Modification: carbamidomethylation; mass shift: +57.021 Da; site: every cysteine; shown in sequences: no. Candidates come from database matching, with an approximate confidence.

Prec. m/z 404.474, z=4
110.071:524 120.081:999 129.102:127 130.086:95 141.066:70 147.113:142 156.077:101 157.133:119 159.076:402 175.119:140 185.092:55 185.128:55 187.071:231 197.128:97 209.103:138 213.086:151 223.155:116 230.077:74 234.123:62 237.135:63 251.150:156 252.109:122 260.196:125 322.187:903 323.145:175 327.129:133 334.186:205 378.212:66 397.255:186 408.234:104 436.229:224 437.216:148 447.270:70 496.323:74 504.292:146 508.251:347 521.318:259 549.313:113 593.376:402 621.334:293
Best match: IAHNLPDNFPVHIK
Est. probability: 0.99
PTMs: none
Chemical formula: C75H115N21O19
Monoisotopic mass: 1613.8678 Da
Explained intensity: 75%
Bond coverage: 9 of 13
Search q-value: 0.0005
Neutral mass: 1613.867 Da
Specificity: one end was not made by the enzyme
Peak assignments:
120.081,F immonium
322.187,b3
110.071,H immonium
593.376,y5
521.318,a5
436.229,b4
334.186,internal-PVH
397.255,y3
323.145,internal-AHN
251.150,internal-HI
213.086,internal-PD
147.113,y1
209.103,internal-AH
327.129,internal-PDN
129.102,y1-H2O
260.196,y2
252.109,internal-HN
157.133,a2
223.155,internal-HI-CO
549.313,b5
408.234,a4
197.128,internal-PV
130.086,y1-NH3
496.323,y4
230.077,internal-DN
447.270,internal-PVHI
237.135,internal-VH
185.128,b2
185.092,internal-PD-CO

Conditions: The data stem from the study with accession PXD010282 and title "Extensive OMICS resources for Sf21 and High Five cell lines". The study's record names Spodoptera frugiperda and Trichoplusia ni. Recorded for this sample: strain: Sf21; material: cells; extract: tryptic peptides, high pH reversed-phase prefractionated; method: MaxQuant Andromeda peak list, HCD FTMS. Proteins were digested with trypsin. Note that fragments of known charge are reported as if singly charged.